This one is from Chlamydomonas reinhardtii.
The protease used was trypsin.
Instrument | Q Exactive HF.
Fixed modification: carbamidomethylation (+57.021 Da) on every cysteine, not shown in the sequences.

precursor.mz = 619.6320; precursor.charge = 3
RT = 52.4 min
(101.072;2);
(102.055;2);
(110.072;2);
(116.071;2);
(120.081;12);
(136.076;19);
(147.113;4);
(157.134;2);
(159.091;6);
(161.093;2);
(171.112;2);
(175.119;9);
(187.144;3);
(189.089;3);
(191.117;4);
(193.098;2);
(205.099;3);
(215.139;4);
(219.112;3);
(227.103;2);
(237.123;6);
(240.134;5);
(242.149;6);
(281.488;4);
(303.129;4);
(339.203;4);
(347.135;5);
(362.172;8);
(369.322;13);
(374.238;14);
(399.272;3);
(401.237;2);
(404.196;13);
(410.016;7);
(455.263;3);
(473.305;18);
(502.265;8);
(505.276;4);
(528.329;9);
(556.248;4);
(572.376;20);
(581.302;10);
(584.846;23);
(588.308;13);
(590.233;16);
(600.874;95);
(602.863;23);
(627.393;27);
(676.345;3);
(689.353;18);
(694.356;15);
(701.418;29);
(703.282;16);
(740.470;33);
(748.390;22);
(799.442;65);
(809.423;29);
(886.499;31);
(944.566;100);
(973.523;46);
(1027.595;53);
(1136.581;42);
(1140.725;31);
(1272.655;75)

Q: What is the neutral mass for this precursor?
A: Computed: 1855.874 Da. Method: (m/z − 1.00728) × 3.

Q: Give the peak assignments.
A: Q immonium (101.072) | E immonium (102.055) | Y immonium (136.076) | y1 (147.113) | W immonium (159.091) | a2 (161.093) | b2 (189.089) | b3 (303.129) | internal TNM (347.135) | y3 (374.238) | y4 (473.305) | y5 (572.376) | y6 (701.418) | b6-H2O (703.282) | y8 (886.499) | y9 (973.523) | y10 (1136.581)

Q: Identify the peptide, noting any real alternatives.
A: STNMTWYSGQEVVNLK
Chance of being right: 99%

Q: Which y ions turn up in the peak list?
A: y1, y3, y4, y5, y6, y8, y9 and y10.

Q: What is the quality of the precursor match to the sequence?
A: Compared with the calculated m/z (619.6331), the error amounts to -1.8 ppm.

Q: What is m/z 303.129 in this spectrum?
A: What appears at m/z 303.129 is b3, namely the first 3 residues (STN), charge 1+.